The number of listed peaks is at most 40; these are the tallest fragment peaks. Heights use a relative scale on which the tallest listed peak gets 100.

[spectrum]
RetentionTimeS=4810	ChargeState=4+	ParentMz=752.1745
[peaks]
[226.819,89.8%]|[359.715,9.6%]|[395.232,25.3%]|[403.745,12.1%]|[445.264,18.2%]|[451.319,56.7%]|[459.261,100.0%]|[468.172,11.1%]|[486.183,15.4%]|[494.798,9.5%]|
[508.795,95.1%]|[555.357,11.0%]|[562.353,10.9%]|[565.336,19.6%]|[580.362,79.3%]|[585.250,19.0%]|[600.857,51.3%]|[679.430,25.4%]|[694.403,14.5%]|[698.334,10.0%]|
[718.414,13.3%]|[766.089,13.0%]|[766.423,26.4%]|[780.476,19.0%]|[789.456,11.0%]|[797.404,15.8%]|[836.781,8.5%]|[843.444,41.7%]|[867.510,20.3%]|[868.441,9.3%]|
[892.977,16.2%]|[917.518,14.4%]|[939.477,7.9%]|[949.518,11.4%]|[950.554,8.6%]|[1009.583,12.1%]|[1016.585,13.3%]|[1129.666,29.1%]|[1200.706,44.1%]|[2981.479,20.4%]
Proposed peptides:
1. [TMTpro]-HIYAQVIAPN[Deamidated]GSEVLVAASTVEK[TMTpro] 0.90
Mods: a TMTpro tag on the N-terminus, deamidation on N10 and a TMTpro tag on K23 | Formula: C123[13C]14H223N29[15N]4O41 | Precursor error: -1.4 ppm | Bond coverage: 16 of 22 | Precursor neutral mass: 3004.669 Da | Residues the ladder does not order: H1-I2, P9-E13
Peak labels:
  459.261 b5 2+
  508.795 b6 2+
  580.362 y2
  451.319 y1
  600.857 b8 2+
  1200.706 b8
  843.444 b13 2+
  1129.666 b7
  679.430 y3
  395.232 b4 2+
  867.510 y5
  565.336 b7 2+
  585.250 int. PN[Deamidated]GSEV
  780.476 y4
  892.977 b14 2+
  486.183 int. PN[Deamidated]GSE
  917.518 b5
  718.414 b3
  1016.585 b6
  1009.583 y7
  949.518 b15 2+
  789.456 b4
  555.357 b2
  562.353 y2-H2O
  359.715 b3 2+

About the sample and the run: Proteolysis: trypsin. Spectra were acquired on Orbitrap Fusion Lumos.